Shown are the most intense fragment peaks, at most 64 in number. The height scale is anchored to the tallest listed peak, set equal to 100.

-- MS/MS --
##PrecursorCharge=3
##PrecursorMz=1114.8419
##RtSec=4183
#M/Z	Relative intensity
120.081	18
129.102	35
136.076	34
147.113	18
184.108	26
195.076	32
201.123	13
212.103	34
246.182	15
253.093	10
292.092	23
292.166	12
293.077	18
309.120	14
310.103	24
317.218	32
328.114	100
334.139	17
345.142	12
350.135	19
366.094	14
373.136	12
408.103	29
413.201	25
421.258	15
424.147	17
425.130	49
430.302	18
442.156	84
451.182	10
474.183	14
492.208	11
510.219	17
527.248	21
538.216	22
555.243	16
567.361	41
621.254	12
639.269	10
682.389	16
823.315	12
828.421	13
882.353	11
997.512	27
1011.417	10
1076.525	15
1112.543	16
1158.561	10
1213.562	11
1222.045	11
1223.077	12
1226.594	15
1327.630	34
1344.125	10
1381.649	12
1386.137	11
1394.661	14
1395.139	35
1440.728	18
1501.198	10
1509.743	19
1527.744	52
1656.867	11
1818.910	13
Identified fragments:
| m/z | ion |
|---|---|
| 328.114 | int. PDD |
| 442.156 | b4 |
| 1527.744 | y13 |
| 425.130 | b4-NH3 |
| 567.361 | y5 |
| 129.102 | y1-H2O |
| 212.103 | b2 |
| 136.076 | immonium Y |
| 1327.630 | y11 |
| 317.218 | y3 |
| 195.076 | b2-NH3 |
| 997.512 | y8 |
| 184.108 | a2 |
| 310.103 | b3-NH3 |
| 538.216 | b5-NH3 |
| 527.248 | a5 |
| 1509.743 | y13-H2O |
| 350.135 | int. EYG |
| 120.081 | immonium F |
| 430.302 | y4 |
| 147.113 | y1 |
| 1440.728 | y12 |
| 424.147 | b4-H2O |
| 334.139 | int. GEF |
| 682.389 | y6 |
| 1112.543 | y9 |
| 555.243 | b5 |
| 421.258 | int. HLAV |
| 1226.594 | y10 |
| 246.182 | y2 |
| 1076.525 | y18++ |
| 309.120 | b3-H2O |
| 474.183 | int. TNEE |
| 1394.661 | y23++ |
| 1818.910 | y15 |
| 201.123 | int. SL |
| 828.421 | y14++ |
| 373.136 | int. NEE |
| 292.166 | int. YK |
| 345.142 | int. TNE |
| 1213.562 | y20-H2O++ |
| 882.353 | b8-NH3 |
| 1386.137 | y23-NH3++ |
| 253.093 | int. DH |
| 1344.125 | y22++ |
| 639.269 | b6-NH3 |
Possible peptides:
#1 NPDDITNEEYGEFYKSLTNDWEDHLAVK 99%
Mods: none
Chemical formula: C148H212N36O53
Mass error: +1.1 ppm
From protein: Heat shock protein HSP 90-alpha (HSP90AA1, P07900)
Position in protein: 300-327
Taxon: Homo sapiens
Observed mass: 3341.504 Da
Residues whose order the peaks leave open: N1-P2, N7-Y10, G11-F13, W21-E22

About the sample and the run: Species of origin: Homo sapiens. Recorded for this sample: clinical group: histologically normal; time: fetal; material: ovary; extract: basic reversed-phase peptide fractionation; method: basic reversed-phase fractionation, LTQ Orbitrap Elite; fraction: 12. The digestion used trypsin. Precursors were fragmented using HCD.